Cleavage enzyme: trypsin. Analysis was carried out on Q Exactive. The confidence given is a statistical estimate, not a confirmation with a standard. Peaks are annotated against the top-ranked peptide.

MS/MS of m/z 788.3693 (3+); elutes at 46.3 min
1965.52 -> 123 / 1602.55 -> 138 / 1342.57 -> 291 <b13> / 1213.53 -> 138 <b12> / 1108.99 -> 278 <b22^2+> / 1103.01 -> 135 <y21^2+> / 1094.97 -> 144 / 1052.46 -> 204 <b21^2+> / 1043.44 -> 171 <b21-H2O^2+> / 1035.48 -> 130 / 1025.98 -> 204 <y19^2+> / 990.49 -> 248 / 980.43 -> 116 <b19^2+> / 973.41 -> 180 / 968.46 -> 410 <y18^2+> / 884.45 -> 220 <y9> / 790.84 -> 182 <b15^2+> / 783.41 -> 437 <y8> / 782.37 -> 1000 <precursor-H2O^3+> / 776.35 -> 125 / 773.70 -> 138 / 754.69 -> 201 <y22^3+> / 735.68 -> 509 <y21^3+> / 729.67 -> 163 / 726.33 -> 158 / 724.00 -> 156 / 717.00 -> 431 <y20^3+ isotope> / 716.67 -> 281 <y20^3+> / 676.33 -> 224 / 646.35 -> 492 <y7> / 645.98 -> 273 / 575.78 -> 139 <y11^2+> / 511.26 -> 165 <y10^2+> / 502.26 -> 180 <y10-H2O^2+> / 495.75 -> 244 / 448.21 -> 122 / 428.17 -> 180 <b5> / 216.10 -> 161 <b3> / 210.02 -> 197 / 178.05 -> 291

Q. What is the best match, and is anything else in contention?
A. TGGPN(+0.98)GSIRNEEEHTHGANSGLK (prob. 0.99)